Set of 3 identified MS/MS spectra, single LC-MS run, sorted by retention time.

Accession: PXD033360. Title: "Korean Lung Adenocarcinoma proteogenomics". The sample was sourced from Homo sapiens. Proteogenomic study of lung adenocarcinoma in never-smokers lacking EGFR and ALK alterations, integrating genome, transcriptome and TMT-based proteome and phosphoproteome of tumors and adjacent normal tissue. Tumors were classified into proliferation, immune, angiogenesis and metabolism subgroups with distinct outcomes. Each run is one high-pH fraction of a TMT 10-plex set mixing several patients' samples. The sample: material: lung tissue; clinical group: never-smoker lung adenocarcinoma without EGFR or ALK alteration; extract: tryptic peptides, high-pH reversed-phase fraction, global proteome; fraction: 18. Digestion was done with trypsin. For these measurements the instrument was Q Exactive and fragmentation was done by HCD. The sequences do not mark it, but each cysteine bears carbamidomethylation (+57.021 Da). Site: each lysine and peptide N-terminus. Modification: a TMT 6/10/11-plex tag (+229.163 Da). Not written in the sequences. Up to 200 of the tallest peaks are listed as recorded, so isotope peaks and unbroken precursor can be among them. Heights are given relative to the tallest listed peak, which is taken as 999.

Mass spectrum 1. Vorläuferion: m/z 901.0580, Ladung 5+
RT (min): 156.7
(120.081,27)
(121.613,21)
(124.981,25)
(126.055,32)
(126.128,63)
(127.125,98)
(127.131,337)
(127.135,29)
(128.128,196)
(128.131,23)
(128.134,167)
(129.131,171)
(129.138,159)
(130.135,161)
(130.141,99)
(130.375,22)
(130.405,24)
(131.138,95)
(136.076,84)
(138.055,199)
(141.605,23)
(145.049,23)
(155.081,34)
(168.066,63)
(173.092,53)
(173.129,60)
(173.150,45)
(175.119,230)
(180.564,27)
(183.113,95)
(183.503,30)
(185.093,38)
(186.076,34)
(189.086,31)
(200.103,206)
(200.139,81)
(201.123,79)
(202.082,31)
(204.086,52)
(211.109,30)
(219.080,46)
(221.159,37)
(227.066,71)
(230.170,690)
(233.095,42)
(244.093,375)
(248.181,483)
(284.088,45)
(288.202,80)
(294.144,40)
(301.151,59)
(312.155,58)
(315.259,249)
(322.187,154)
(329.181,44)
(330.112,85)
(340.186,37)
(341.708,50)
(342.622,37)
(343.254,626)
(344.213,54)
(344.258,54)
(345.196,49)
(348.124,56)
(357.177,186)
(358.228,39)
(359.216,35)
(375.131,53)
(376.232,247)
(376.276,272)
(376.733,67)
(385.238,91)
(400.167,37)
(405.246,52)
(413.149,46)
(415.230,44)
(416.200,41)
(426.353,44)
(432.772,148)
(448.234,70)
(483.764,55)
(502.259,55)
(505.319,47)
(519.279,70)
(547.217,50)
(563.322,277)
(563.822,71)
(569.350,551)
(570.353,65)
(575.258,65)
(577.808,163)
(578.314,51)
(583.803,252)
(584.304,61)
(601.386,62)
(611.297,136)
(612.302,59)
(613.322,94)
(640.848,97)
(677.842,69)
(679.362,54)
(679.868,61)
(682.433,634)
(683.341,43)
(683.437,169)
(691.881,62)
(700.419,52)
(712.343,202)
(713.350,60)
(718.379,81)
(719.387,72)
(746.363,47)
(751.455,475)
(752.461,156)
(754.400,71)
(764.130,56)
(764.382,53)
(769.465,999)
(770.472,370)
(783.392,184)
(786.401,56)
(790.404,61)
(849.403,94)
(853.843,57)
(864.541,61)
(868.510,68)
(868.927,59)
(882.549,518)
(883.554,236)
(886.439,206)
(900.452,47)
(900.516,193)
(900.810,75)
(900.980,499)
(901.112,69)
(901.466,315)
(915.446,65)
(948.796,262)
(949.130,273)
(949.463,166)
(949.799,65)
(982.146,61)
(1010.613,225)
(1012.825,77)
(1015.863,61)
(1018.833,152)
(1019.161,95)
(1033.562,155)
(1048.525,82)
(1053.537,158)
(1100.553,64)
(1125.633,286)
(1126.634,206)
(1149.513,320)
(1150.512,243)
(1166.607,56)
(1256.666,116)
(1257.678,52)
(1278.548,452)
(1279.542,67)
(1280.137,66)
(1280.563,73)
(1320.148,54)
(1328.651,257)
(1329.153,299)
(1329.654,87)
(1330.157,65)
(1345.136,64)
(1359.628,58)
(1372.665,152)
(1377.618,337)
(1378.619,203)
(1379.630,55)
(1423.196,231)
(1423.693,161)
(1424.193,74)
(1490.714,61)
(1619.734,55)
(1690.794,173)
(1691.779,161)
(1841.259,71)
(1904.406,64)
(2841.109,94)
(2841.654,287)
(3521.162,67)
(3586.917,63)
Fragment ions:
175.119  y1
288.202  y2
448.234  y3
611.297  y4
712.343  y5
849.403  y6
1149.513  y9
575.258  y9(2+)
1278.548  y10
1377.618  y11
1490.714  y12
1619.734  y13
1690.794  y14
1328.651  y21(2+)
948.796  y23(3+)
343.254  b1
569.350  b3
682.433  b4
769.465  b5
882.549  b6
1010.613  b7
1125.633  b8
1256.666  b9
416.200  y6-H2O(2+)
1320.148  y21-NH3(2+)
751.455  b5-H2O
864.541  b6-H2O
315.259  a1
155.081  internal TA-H2O
173.092  internal TA
173.129  internal IS-CO
183.113  internal IS-H2O
185.093  internal SP
189.086  internal TS
200.103  internal AQ
201.123  internal IS
233.095  internal MT
244.093  internal QD
301.151  internal TAQ
329.181  internal SIQ
330.112  internal DMT-H2O
340.186  internal PEI
348.124  internal DMT
357.177  internal IQD
375.131  internal QDM
700.419  internal PSGKT
136.076  Y immonium
230.170  tag ion
126.128  reporter ion
127.125  reporter ion
127.131  reporter ion
127.135  reporter ion
128.128  reporter ion
128.131  reporter ion
128.134  reporter ion
129.131  reporter ion
129.138  reporter ion
130.135  reporter ion
130.141  reporter ion
131.138  reporter ion
344.258  b1 isotope
570.353  b3 isotope
612.302  y4 isotope
683.437  b4 isotope
713.350  y5 isotope
752.461  b5-H2O isotope
770.472  b5 isotope
883.554  b6 isotope
949.130  y23(3+) isotope
949.463  y23(3+) 2nd isotope
949.799  y23(3+) 3rd isotope
1126.634  b8 isotope
1150.512  y9 isotope
1257.678  b9 isotope
1279.542  y10 isotope
1329.153  y21(2+) isotope
1329.654  y21(2+) 2nd isotope
1330.157  y21(2+) 3rd isotope
1378.619  y11 isotope
1379.630  y11 2nd isotope
Matches:
  IPEISIQDMTAQVTSPSGKTHEAEIVEGENHTYCIR at M+2 (confidence 98%)
Molecular formula: C187[13C]8H314N50[15N]2O65S2 | Calculated mass: 4498.2514 Da | Matched intensity: 60% | Protein's organism: Homo sapiens | Order taken from the database: P2-E3, T10-V13, T14-S15, P16-E22, G28-N30

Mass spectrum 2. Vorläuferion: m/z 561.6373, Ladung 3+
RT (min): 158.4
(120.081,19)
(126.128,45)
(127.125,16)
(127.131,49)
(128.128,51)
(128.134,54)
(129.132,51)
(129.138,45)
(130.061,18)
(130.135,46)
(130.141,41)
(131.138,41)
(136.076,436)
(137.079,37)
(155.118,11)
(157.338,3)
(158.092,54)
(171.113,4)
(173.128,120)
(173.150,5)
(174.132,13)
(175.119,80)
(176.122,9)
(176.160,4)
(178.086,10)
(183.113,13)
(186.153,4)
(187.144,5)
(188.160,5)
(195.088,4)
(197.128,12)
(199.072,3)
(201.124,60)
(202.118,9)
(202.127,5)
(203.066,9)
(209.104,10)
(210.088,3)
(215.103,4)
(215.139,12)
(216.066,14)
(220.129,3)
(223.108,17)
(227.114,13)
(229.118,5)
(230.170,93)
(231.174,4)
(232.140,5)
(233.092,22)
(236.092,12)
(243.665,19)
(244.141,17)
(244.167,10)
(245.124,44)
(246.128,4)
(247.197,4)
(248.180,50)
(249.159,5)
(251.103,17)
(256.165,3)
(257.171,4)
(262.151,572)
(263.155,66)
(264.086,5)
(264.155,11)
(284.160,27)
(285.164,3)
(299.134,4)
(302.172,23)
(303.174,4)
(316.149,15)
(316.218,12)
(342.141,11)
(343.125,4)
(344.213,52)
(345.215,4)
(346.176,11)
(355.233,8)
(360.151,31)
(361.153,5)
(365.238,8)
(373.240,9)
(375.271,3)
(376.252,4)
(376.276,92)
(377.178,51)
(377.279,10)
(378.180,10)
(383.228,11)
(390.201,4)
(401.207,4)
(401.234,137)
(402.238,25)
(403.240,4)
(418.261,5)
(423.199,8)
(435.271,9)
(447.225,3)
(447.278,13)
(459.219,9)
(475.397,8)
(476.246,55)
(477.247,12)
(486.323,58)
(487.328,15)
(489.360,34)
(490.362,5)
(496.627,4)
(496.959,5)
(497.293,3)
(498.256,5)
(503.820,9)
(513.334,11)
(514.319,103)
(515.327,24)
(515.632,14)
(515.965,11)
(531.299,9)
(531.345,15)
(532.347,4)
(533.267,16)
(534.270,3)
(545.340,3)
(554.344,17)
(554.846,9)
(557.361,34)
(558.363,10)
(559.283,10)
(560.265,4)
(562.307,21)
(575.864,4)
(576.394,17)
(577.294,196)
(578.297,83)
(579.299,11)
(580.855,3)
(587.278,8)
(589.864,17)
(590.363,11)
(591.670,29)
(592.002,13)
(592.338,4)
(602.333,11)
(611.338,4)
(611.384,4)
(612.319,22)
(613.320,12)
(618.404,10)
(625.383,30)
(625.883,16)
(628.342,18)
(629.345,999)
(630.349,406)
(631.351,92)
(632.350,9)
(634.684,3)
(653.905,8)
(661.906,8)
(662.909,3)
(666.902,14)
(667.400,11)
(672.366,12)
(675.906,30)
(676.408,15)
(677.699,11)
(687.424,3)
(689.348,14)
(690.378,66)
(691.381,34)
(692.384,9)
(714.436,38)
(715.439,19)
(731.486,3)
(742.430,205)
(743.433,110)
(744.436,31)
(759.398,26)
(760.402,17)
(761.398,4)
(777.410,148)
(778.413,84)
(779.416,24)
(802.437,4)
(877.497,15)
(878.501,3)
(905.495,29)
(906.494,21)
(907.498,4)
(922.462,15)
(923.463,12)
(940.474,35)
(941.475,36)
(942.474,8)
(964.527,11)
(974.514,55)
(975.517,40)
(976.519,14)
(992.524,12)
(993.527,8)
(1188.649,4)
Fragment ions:
175.119  y1
262.151  y2
377.178  y3
476.246  y4
577.294  y5
690.378  y6
777.410  y7
940.474  y8
390.201  y10(3+)
344.213  b1
401.234  b2
514.319  b3
629.345  b4
742.430  b5
905.495  b6
992.524  b7
158.092  y1-NH3
244.141  y2-H2O
245.124  y2-NH3
360.151  y3-NH3
459.219  y4-NH3
559.283  y5-H2O
672.366  y6-H2O
759.398  y7-H2O
922.462  y8-H2O
383.228  b2-H2O
611.338  b4-H2O
612.319  b4-NH3
974.514  b7-H2O
1188.649  b9-H2O
316.218  a1
373.240  a2
486.323  a3
714.436  a5
877.497  a6
964.527  a7
171.113  internal GI
173.128  internal SL-CO
183.113  internal SL-H2O
187.144  internal LT-CO
197.128  internal LT-H2O
201.124  internal SL
203.066  internal DS
215.103  internal VD
215.139  internal LT
223.108  internal YS-CO
229.118  internal ID
233.092  internal YS-H2O
251.103  internal YS
284.160  internal SLT-H2O
302.172  internal SLT
316.149  internal TVD
136.076  Y immonium
230.170  tag ion
126.128  reporter ion
127.125  reporter ion
127.131  reporter ion
128.128  reporter ion
128.134  reporter ion
129.132  reporter ion
129.138  reporter ion
130.135  reporter ion
130.141  reporter ion
131.138  reporter ion
137.079  Y immonium isotope
174.132  internal SL-CO isotope
176.122  y1 isotope
202.127  internal SL isotope
231.174  tag ion isotope
246.128  y2-NH3 isotope
263.155  y2 isotope
264.155  y2 2nd isotope
285.164  internal SLT-H2O isotope
303.174  internal SLT isotope
345.215  b1 isotope
361.153  y3-NH3 isotope
378.180  y3 isotope
402.238  b2 isotope
403.240  b2 2nd isotope
477.247  y4 isotope
487.328  a3 isotope
515.327  b3 isotope
578.297  y5 isotope
579.299  y5 2nd isotope
613.320  b4-NH3 isotope
630.349  b4 isotope
631.351  b4 2nd isotope
632.350  b4 3rd isotope
691.381  y6 isotope
692.384  y6 2nd isotope
715.439  a5 isotope
743.433  b5 isotope
744.436  b5 2nd isotope
760.402  y7-H2O isotope
761.398  y7-H2O 2nd isotope
778.413  y7 isotope
779.416  y7 2nd isotope
878.501  a6 isotope
906.494  b6 isotope
907.498  b6 2nd isotope
923.463  y8-H2O isotope
941.475  y8 isotope
942.474  y8 2nd isotope
975.517  b7-H2O isotope
976.519  b7-H2O 2nd isotope
993.527  b7 isotope
Matches:
  NGIDIYSLTVDSR at M+1 (confidence 99%)
Molecular formula: C70[13C]4H121N18[15N]O25 | Calculated mass: 1680.8886 Da | Matched intensity: 85% | Protein's organism: Homo sapiens | Order taken from the database: none

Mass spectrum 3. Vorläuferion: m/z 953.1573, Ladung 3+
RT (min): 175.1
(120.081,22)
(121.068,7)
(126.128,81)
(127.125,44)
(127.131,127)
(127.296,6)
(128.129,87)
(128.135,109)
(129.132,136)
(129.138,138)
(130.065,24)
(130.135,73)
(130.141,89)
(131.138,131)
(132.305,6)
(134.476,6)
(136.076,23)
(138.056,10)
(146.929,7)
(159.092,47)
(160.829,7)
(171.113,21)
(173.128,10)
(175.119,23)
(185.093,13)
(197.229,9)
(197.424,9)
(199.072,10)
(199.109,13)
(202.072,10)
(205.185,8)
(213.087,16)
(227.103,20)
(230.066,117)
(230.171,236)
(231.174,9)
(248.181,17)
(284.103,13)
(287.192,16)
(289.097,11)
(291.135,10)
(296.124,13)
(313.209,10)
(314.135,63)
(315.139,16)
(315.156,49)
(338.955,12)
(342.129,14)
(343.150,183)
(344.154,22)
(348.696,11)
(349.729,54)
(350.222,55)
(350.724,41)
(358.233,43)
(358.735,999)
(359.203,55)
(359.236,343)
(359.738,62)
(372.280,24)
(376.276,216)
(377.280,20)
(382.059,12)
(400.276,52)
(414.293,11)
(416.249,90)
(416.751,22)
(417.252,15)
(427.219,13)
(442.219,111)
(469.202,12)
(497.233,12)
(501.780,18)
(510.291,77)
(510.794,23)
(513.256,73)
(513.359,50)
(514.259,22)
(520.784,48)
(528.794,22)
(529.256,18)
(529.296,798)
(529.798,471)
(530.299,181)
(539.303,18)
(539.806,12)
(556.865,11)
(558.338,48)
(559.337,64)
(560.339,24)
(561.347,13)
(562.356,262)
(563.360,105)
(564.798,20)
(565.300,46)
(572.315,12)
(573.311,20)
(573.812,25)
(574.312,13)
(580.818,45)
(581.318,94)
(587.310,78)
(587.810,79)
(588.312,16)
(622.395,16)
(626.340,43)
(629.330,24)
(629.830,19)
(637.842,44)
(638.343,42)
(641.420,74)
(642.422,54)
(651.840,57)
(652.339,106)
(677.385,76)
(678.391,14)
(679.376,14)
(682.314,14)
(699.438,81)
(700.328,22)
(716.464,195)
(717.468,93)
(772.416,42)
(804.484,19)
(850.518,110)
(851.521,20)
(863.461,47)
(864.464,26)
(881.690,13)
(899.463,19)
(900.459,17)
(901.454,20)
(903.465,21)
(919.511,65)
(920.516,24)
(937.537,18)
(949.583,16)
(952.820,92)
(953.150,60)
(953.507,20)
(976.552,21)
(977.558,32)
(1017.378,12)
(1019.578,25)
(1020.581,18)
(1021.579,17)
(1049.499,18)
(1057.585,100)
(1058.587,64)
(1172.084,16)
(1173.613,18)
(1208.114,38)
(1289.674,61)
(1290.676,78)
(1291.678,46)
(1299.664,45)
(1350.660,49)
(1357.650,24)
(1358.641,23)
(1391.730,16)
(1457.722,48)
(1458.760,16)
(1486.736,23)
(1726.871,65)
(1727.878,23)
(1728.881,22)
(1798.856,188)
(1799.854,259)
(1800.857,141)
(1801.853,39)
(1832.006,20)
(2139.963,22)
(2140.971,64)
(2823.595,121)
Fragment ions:
376.276  y1
562.356  y2
677.385  y3
863.461  y4
976.552  y5
1289.674  y8
287.192  b1
400.276  b2
513.359  b3
641.420  b4
804.484  b5
919.511  b6
587.810  y7-H2O(2+)
372.280  a2
136.076  Y immonium
159.092  W immonium
230.171  tag ion
126.128  reporter ion
127.125  reporter ion
127.131  reporter ion
128.129  reporter ion
128.135  reporter ion
129.132  reporter ion
129.138  reporter ion
130.135  reporter ion
130.141  reporter ion
131.138  reporter ion
231.174  tag ion isotope
377.280  y1 isotope
563.360  y2 isotope
588.312  y7-H2O(2+) isotope
642.422  b4 isotope
678.391  y3 isotope
864.464  y4 isotope
920.516  b6 isotope
977.558  y5 isotope
1290.676  y8 isotope
1291.678  y8 2nd isotope
Matches:
  GILQYDM[Oxidation]WNVTPTDLWDWK at M+2 (confidence 90%)
Molecular formula: C128[13C]8H197N27[15N]2O36S | Calculated mass: 2854.4406 Da | Matched intensity: 26% | Protein's organism: Homo sapiens | Order taken from the database: M7-T11, P12-D14